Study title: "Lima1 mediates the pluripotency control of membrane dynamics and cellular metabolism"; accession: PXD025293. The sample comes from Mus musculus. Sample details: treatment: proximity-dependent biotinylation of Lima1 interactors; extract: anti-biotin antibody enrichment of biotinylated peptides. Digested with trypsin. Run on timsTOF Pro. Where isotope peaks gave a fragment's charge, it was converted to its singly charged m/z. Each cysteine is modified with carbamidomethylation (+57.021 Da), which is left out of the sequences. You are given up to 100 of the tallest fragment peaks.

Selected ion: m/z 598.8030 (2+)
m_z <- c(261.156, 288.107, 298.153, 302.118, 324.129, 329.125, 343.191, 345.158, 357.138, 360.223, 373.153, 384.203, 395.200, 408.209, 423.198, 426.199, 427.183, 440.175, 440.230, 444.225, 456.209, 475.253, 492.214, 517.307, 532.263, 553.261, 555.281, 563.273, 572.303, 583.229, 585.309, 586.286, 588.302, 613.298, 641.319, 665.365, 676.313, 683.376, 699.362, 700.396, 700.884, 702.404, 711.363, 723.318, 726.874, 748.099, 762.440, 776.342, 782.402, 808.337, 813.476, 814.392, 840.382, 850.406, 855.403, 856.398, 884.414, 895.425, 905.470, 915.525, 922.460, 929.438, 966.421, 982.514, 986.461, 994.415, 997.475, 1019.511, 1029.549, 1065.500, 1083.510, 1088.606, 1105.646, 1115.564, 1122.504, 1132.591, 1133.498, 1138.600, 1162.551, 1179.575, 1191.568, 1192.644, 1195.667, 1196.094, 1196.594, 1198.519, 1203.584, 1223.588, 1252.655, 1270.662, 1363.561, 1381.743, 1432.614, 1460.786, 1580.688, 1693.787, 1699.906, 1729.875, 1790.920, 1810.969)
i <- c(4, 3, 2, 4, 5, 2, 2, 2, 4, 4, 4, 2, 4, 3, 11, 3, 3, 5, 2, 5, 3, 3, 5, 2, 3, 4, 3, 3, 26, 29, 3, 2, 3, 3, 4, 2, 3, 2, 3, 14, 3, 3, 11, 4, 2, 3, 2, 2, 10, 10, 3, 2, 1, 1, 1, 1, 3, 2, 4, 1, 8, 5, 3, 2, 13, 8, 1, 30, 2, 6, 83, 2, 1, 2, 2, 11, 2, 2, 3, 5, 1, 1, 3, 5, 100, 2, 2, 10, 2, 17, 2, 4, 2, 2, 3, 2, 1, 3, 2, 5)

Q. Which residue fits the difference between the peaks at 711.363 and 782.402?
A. Observed difference: 71.039. Matching residue: alanine (A). Residue mass: 71.037.

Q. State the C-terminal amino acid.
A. It is lysine (K).

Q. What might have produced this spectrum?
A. LPGM[Oxidation]AVGFSSSK
Probability correct: 0.99

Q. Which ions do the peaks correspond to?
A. parent at 1196.594, y11 at 1083.510, y11-CH4SO at 1019.511, y10 at 986.461, y7 at 711.363, y8 at 782.402, y10-CH4SO at 922.460, y11-H2O at 1065.500, y9 at 929.438, internal-PGM[Oxidation] at 302.118, internal-PGM[Oxidation]A at 373.153, y5 at 555.281, y4 at 408.209, b6 at 585.309

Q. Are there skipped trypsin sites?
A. None present.

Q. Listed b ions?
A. b6.

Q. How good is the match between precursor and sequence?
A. The theoretical value, m/z 598.8026, yields a relative error of +0.6 ppm.